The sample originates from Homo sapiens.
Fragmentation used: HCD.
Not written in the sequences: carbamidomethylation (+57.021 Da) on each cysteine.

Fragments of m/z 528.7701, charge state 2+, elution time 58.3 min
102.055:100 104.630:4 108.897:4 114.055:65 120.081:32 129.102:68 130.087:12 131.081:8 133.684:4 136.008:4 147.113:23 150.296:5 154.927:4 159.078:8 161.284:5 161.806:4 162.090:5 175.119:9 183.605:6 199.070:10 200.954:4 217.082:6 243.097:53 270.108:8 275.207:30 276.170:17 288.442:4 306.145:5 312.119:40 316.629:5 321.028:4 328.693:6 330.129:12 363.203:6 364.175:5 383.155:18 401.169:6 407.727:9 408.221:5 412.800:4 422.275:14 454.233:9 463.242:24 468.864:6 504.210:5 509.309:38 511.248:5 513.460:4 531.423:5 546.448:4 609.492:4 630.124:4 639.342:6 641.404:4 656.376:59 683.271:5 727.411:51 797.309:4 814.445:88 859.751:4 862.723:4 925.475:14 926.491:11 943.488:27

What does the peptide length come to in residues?
9 residues.

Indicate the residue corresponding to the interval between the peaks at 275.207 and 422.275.
Subtraction gives 147.068, which matches the residue mass of phenylalanine (F) (147.068).

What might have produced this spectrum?
(+42.01)-AESAFSFKK
Reliability: 0.99
Also possible: -

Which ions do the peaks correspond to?
* 147.113 = y1 +K
* 275.207 = y2 +K
* 422.275 = y3 +F
* 509.309 = y4 +S
* 656.376 = y5 +F
* 328.693 = y5++
* 727.411 = y6 +A
* 814.445 = y7 +S
* 407.727 = y7++
* 943.488 = y8 +E
* 114.055 = b1 +(+42.01)-A
* 243.097 = b2 +E
* 330.129 = b3 +S
* 401.169 = b4 +A
* 129.102 = y1-H2O
* 130.087 = y1-NH3
* 639.342 = y5-NH3
* 925.475 = y8-H2O
* 463.242 = y8-H2O++
* 312.119 = b3-H2O
* 383.155 = b4-H2O
* 131.081 = int SA-CO
* 159.078 = int SA
* 199.070 = int ES-H2O
* 217.082 = int ES
* 276.170 = int FK
* 306.145 = int SAF
* 363.203 = int SFK
* 102.055 = E immonium
* 120.081 = F immonium